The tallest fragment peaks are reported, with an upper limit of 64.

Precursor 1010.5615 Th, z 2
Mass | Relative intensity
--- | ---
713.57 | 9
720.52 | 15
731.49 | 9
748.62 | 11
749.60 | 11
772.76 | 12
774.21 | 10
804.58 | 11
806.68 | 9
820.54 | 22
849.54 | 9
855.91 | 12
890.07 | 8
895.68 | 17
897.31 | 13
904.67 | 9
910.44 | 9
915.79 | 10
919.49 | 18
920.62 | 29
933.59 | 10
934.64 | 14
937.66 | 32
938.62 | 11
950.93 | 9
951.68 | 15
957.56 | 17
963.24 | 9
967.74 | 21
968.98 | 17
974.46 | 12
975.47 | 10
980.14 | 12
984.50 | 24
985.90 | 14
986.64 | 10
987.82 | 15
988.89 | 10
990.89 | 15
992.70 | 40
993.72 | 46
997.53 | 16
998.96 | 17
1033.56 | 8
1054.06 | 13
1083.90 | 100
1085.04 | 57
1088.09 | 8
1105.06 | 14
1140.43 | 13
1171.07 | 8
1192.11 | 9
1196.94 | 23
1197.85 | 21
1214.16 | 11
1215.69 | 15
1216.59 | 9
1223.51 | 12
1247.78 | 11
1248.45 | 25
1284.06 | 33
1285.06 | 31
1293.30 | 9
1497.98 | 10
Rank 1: AFNYAAVSLPVDGILSALAK
Certainty: highly likely, 90%
Modified residues: none | Error: +2.2 ppm | Share of listed intensity explained: 35% | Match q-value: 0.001
Interpreted peaks: 1083.90 (y11) | 1085.04 (y11+i) | 1284.06 (y13) | 937.66 (b9) | 1285.06 (y13+i) | 920.62 (b9-NH3) | 1196.94 (y12) | 1197.85 (y12+i) | 720.52 (b7-NH3) | 772.76 (y8) | 938.62 (b9+i) | 986.64 (y10) | 806.68 (b8-H2O)

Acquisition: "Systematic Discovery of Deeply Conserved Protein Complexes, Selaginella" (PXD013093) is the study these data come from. Material from Selaginella moellendorffii was analysed. Sample conditions: run type: fraction series; material: green tissue; extract: native protein extract, size exclusion chromatography; fraction: SEC fraction 12. Digestion enzyme: trypsin. Measurements were performed with Orbitrap Fusion Lumos as the instrument. Fragment m/z values are accurate only to about 0.5.